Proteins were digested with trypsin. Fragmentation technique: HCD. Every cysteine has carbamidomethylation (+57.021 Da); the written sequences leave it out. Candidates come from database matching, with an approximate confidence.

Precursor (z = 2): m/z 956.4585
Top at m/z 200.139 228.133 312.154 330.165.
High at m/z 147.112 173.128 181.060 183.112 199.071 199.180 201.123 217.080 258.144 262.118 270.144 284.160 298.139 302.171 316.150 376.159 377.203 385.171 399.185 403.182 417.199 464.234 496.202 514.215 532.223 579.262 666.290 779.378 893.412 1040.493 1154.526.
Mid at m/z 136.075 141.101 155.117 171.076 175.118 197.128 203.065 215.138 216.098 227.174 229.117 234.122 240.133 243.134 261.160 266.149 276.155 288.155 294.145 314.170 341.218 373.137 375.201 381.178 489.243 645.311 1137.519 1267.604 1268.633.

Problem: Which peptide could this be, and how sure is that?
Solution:
1. (ac)-SSLSDLINFNLSDSTEK - secure

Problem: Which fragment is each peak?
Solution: 147.112 (y1); 173.128 (internal SL-CO); 183.112 (internal SL-H2O); 199.071 (b2-H2O); 199.180 (internal LI-CO); 200.139 (internal IN-CO); 201.123 (internal SL); 203.065 (internal SD); 217.080 (b2); 227.174 (internal LI); 228.133 (internal IN); 229.117 (internal DL); 234.122 (internal NF-CO); 258.144 (y2-H2O); 262.118 (internal NF); 270.144 (internal SLS-H2O); 276.155 (y2); 288.155 (internal SLS); 298.139 (internal LSD-H2O); 302.171 (a3); 312.154 (b3-H2O); 316.150 (internal LSD); 330.165 (b3); 341.218 (internal LIN); 375.201 (internal INF); 376.159 (internal NFN); 377.203 (y3); 399.185 (b4-H2O); 403.182 (internal SLSD); 417.199 (b4); 464.234 (y4); 489.243 (internal INFN); 514.215 (b5-H2O); 532.223 (b5); 579.262 (y5); 645.311 (b6); 666.290 (y6); 779.378 (y7); 893.412 (y8); 1040.493 (y9); 1137.519 (y10-NH3); 1154.526 (y10); 1267.604 (y11)

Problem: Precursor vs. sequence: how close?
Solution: Calculation gives m/z 956.4627, hence an error of -4.4 ppm.

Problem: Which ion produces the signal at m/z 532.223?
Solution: Peak at m/z 532.223, assigned b5: the first 5 residues (SSLSD), charge 1+.

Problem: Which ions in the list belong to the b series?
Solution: b2, b3, b4, b5 and b6.

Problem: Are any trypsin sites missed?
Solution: No missed sites.